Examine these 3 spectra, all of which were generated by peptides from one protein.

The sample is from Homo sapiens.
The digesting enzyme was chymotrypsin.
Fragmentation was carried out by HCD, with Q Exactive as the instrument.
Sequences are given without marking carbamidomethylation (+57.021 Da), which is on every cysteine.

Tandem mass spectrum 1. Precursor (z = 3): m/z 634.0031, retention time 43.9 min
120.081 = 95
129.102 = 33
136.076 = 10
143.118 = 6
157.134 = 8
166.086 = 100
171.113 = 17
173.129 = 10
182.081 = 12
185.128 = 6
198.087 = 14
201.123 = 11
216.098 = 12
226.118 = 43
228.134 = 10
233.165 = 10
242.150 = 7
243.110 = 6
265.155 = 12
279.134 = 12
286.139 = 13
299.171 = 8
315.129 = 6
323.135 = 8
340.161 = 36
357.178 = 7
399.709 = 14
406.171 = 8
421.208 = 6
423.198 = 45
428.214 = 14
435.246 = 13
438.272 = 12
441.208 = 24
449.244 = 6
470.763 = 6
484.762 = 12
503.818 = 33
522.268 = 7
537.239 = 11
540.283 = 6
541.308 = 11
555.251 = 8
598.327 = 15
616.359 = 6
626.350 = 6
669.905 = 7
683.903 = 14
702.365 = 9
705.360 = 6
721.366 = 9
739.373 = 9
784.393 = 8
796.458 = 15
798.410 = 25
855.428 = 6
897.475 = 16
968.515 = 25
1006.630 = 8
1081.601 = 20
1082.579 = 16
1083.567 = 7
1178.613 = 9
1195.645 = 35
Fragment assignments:
- immonium F, 120.081
- a2, 143.118
- internal AL-CO, 157.134
- y1, 166.086
- b2, 171.113
- internal TV-CO, 173.129
- internal AL, 185.128
- internal NT-H2O, 198.087
- internal TV, 201.123
- internal NT, 216.098
- internal PQ, 226.118
- internal QV, 228.134
- internal NQ, 243.110
- y2, 265.155
- b3, 286.139
- internal QVA, 299.171
- internal GDAA, 315.129
- internal NPQ, 340.161
- b4, 357.178
- b8++, 399.709
- b5, 428.214
- internal PQNT, 441.208
- b9++, 449.244
- b10++, 484.762
- b11++, 541.308
- b12++, 598.327
- b14-NH3++, 702.365
- y6, 705.360
- b8, 798.410
- b9, 897.475
- b10, 968.515
- b11, 1081.601
- b12-NH3, 1178.613
- b12, 1195.645
Candidate: IGDAAKNQVALNPQNTVF
Confidence: high, 99%

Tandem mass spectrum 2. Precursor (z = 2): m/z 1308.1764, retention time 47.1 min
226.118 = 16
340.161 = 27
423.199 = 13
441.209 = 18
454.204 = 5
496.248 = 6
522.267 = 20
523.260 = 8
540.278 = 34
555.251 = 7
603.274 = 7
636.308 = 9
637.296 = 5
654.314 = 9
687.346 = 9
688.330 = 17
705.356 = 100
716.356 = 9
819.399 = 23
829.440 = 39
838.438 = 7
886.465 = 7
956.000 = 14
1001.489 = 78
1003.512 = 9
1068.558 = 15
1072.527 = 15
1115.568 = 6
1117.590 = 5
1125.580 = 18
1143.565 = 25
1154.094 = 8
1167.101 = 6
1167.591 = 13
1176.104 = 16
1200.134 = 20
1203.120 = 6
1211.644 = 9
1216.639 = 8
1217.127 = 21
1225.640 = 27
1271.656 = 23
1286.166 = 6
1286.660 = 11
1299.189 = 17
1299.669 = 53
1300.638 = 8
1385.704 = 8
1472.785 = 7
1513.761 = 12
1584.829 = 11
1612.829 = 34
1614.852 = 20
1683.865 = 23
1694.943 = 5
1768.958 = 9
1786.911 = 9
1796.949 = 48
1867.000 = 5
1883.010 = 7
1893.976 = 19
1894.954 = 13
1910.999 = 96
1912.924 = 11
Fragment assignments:
- internal PQ, 226.118
- internal NPQ, 340.161
- internal PQNT, 441.209
- internal NPQN, 454.204
- internal PQNTV, 540.278
- b5, 603.274
- y6-H2O, 687.346
- y6-NH3, 688.330
- y6, 705.356
- b6, 716.356
- y7, 819.399
- b7, 829.440
- b8, 886.465
- b18++, 956.000
- b9, 1001.489
- y9, 1003.512
- b20++, 1068.558
- b10, 1072.527
- a11, 1115.568
- b21++, 1125.580
- b11, 1143.565
- b22-H2O++, 1167.101
- b22-NH3++, 1167.591
- b22++, 1176.104
- y22++, 1200.134
- b23-H2O++, 1216.639
- b23-NH3++, 1217.127
- b23++, 1225.640
- b12, 1271.656
- p-NH3++, 1299.669
- b13, 1385.704
- y13, 1472.785
- b14, 1513.761
- a15, 1584.829
- b15, 1612.829
- y15, 1614.852
- b16, 1683.865
- a17, 1768.958
- y17, 1786.911
- b17, 1796.949
- b18-NH3, 1893.976
- b18, 1910.999
Candidate: TDTERLIGDAAKNQVALNPQNTVF
Confidence: high, 99%

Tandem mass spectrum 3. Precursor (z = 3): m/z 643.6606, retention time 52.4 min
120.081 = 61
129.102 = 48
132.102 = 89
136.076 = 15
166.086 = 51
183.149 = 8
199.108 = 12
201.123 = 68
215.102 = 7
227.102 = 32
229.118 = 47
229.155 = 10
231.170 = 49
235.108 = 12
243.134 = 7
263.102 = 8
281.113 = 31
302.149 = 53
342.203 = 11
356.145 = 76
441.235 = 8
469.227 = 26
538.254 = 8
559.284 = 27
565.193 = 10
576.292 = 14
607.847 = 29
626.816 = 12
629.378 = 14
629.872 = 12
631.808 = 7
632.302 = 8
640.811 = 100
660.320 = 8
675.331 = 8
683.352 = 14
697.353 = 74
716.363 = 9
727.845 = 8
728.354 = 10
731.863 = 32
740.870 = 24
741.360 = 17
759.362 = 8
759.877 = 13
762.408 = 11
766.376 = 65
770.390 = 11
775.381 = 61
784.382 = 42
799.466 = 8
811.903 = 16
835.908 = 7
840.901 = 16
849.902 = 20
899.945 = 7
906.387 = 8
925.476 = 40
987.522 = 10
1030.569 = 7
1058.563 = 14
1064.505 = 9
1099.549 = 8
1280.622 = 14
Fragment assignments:
- immonium F, 120.081
- y1, 132.102
- immonium Y, 136.076
- internal PE-CO, 199.108
- internal IS, 201.123
- internal PE, 227.102
- y2, 231.170
- internal EI, 243.134
- internal PEE, 356.145
- internal PEEI, 469.227
- b10++, 576.292
- b11-H2O++, 631.808
- b11-NH3++, 632.302
- b11++, 640.811
- b12++, 697.353
- b13-H2O++, 731.863
- b13++, 740.870
- b7, 762.408
- b14-H2O++, 775.381
- b14++, 784.382
- b15-H2O++, 840.901
- b15++, 849.902
- b8, 925.476
- b11, 1280.622
Candidate: KGETKAFYPEEISSMVL
Confidence: high, 99%

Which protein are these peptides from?
Heat shock 70 kDa protein 1A (HSPA1A, P0DMV8).

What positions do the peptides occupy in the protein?
TDTERLIGDAAKNQVALNPQNTVF (45-68), IGDAAKNQVALNPQNTVF (51-68), KGETKAFYPEEISSMVL (108-124).

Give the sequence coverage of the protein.
41 of 641 residues; coverage 6%.